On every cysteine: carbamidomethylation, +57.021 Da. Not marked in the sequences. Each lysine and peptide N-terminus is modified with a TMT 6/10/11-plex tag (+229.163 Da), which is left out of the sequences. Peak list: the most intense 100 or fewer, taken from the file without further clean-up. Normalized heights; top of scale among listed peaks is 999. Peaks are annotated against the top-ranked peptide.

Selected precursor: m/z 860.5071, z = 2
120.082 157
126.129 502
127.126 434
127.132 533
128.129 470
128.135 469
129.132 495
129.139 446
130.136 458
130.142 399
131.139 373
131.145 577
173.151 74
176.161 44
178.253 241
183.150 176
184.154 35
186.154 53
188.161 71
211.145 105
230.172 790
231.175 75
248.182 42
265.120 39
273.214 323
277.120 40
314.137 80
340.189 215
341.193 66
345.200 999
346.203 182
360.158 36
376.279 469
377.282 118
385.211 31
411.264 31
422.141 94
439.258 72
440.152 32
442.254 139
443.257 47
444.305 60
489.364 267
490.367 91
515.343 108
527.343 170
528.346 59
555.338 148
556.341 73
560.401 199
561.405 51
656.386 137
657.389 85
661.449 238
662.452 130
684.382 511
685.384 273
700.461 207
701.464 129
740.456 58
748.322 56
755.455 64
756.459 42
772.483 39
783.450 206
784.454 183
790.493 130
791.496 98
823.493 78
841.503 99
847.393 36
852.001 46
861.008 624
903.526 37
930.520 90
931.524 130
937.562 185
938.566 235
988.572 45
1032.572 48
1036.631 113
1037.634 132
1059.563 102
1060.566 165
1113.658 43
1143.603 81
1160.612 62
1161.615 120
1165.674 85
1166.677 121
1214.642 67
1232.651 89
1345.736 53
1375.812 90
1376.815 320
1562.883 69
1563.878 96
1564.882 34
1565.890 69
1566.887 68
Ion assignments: 376.279: y1+ +K, 489.364: y2+ +L, 560.401: y3+ +A, 661.449: y4+ +T, 790.493: y5+ +E, 937.562: y6+ +F, 1036.631: y7+ +V, 1165.674: y8+ +E, 1375.812: y10+ +PI, 345.200: b1+ +D, 442.254: b2+ +P, 555.338: b3+ +I, 684.382: b4+ +E, 783.450: b5+ +V, 930.520: b6+ +F, 1059.563: b7+ +E, 1160.612: b8+ +T, 772.483: y5-H2O+, 527.343: a3+, 656.386: a4+, 755.455: a5+, 852.001: p-NH3++, 183.150: internal-PI-CO, 211.145: internal-PI, 277.120: internal-FE, 340.189: internal-PIE, 439.258: internal-PIEV, 120.082: imm(F), 230.172: cleaved tag, 126.129: reporter ion, 127.126: reporter ion, 127.132: reporter ion, 128.129: reporter ion, 128.135: reporter ion, 129.132: reporter ion, 129.139: reporter ion, 130.136: reporter ion, 130.142: reporter ion, 131.139: reporter ion, 131.145: reporter ion, 184.154: internal-PI-CO iso1, 231.175: cleaved tag iso1, 341.193: internal-PIE iso1, 346.203: b1+ iso1, 377.282: y1+ iso1, 443.257: b2+ iso1, 490.367: y2+ iso1, 528.346: a3+ iso1, 556.341: b3+ iso1, 561.405: y3+ iso1, 657.389: a4+ iso1, 662.452: y4+ iso1, 685.384: b4+ iso1, 756.459: a5+ iso1, 784.454: b5+ iso1, 791.496: y5+ iso1, 1037.634: y7+ iso1, 1166.677: y8+ iso1
Proposed peptides:
1. DPIEVFETALK, 99%
PTMs: only the fixed ones; Elemental formula: C74[13C]8H132N14[15N]2O23; Theoretical neutral mass: 1718.9860 Da; Explained intensity: 75%; Cleavages seen: 10 of 10; Organism: Desulfitobacterium hafniense; Neutral mass: 1719.000 Da; Order taken from the database: none

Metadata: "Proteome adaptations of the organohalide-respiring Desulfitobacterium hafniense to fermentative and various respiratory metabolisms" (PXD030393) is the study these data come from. The material is from Desulfitobacterium hafniense DCB-2. Experimental condition: strain: DCB-2; material: cells; extract: OFF-Gel peptide fraction; fraction: 01. Digestion was done with trypsin. Instrument used: Orbitrap Fusion Lumos. Fragmentation used: HCD.